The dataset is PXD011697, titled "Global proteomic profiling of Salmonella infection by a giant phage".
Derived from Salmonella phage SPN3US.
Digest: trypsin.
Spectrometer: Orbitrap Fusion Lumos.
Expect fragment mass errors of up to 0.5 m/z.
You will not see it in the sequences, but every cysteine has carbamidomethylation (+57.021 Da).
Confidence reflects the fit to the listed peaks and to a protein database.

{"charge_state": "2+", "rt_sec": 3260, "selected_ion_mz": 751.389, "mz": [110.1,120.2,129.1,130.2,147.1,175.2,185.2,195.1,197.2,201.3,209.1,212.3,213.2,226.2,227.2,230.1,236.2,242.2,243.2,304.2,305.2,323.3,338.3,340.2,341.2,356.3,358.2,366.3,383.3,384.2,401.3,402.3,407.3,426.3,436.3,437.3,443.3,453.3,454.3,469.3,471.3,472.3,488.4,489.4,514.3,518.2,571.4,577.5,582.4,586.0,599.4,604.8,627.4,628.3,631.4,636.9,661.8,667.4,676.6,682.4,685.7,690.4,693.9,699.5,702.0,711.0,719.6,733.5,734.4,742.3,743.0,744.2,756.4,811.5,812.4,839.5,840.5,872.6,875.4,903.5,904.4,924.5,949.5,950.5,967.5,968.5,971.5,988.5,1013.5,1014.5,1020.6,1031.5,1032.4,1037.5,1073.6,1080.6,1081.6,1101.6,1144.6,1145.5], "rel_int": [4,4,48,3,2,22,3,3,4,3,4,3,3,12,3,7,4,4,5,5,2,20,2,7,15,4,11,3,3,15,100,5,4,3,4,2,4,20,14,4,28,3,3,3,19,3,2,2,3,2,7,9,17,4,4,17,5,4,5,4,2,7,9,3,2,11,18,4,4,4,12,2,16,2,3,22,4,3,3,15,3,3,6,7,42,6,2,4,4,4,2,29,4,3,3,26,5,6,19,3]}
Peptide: DNKLQM(+15.99)ELIPER
Reliability: 99%
PTMs: oxidation on M6 | Molecular formula: C63H108N18O22S | Monoisotopic mass: 1500.7606 Da | Bond coverage: 11 of 11 | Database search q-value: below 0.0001 | Observed mass: 1500.763 Da | Residues the ladder does not order: none
Ions assigned:
ion	m/z
y(1)	175.2
b(2)	230.1
y(2)	304.2
b(3)-H2O	340.2
b(3)-NH3	341.2
b(3)	358.2
y(3)-H2O	383.3
y(3)-NH3	384.2
y(3)	401.3
y(3) M+1	402.3
a(4)	443.3
b(4)-H2O	453.3
b(4)	471.3
b(4) M+1	472.3
y(4)	514.3
a(5)	571.4
b(5)-NH3	582.4
b(5)	599.4
y(5)	627.4
y(5) M+1	628.3
y(10)^2	636.9
y(11)^2	693.9
y(6)	756.4
b(7)	875.4
y(7)	903.5
y(7) M+1	904.4
b(8)-NH3	971.5
b(8)	988.5
y(8)	1031.5
y(8) M+1	1032.4
a(9)	1073.6
b(9)	1101.6
y(9)	1144.6
y(9) M+1	1145.5